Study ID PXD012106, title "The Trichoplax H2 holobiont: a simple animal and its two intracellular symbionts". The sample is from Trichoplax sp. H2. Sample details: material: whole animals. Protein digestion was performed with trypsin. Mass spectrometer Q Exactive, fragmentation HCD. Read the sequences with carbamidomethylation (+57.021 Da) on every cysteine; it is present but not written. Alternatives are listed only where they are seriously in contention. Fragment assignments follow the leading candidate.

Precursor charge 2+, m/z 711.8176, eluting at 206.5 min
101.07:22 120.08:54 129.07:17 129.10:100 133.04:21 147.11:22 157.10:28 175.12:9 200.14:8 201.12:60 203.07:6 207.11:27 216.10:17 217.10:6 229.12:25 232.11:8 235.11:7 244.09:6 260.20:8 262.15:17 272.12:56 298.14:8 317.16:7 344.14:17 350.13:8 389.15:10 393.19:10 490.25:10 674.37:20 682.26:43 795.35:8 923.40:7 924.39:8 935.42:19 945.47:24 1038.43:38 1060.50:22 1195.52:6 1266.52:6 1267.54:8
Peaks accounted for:
Q immonium: 101.07
a2: 129.10
C(cam) immonium: 133.04
b2: 157.10
y1: 175.12
y2: 262.15
b3: 272.12
internal-DLD: 344.14
y3: 393.19
y5: 682.26
y6: 795.35
y7: 923.40
y7 13C: 924.39
y8: 1038.43
ID: GVDLDQLCEMSR
Confidence: 0.90
Alternatives: none close
Monoisotopic mass: 1421.6279 Da | Order not shown by the fragments: G1-V2, C8-E9